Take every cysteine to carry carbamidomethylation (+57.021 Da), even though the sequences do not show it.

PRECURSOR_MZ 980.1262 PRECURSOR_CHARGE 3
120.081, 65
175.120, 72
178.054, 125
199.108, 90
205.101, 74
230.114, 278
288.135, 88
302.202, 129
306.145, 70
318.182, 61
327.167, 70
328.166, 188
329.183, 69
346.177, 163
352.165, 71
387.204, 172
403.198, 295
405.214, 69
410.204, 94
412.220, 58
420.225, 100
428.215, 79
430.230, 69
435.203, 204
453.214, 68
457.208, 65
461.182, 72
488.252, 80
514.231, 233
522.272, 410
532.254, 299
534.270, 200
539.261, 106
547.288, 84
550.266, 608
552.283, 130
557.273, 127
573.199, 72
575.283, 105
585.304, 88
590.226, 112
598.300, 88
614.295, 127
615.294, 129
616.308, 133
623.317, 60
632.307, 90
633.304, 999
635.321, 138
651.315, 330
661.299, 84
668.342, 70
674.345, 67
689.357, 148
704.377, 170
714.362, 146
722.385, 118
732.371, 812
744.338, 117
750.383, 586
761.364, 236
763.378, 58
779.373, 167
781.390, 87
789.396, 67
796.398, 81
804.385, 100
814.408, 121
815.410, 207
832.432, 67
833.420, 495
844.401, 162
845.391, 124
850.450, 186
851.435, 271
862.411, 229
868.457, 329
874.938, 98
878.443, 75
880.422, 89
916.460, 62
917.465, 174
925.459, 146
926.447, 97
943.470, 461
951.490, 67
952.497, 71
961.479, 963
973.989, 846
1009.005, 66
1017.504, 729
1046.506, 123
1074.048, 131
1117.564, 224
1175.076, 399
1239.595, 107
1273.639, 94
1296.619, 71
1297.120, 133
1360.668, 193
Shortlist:
* MTNNEDSLSPTSSTLSNLELDAAEKDR (prob. 0.99)
Mods: none
Molecular formula: C118H196N34O51S
Share of listed intensity explained: 24%
Bond coverage: 17 of 26
Protein's organism: Homo sapiens
Precursor neutral mass: 2937.357 Da
Residues the ladder does not order: M1-N3, S12-L15, N17-L18, E24-D26
Annotation: y18^2 = 973.989, y19^2 = 1017.504, y22^2 = 1175.076, y21^2 = 1117.564, y12 = 1360.668, y8 = 917.465, y6 = 689.357, y17^2 = 925.459, y24^2 13C = 1297.120, y20^2 = 1074.048, y9 = 1046.506, b5 = 590.226, y23^2 = 1239.595, y7 = 804.385, y16^2 = 874.938, y11 = 1273.639, y4 = 547.288, a2 = 205.101, b4 = 461.182, y1 = 175.120, b5-NH3 = 573.199, y24^2 = 1296.619, internal AEK = 329.183, y17-H2O^2 = 916.460

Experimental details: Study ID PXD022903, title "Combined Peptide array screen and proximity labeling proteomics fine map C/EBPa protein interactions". This sample is of Homo sapiens origin. Experimental condition: strain: NB4; material: cells; extract: neutravidin pulldown of biotinylated proteins; method: BioID, label-free DDA, Q Exactive HF-X. The digesting enzyme was trypsin. Fragmentation type: HCD.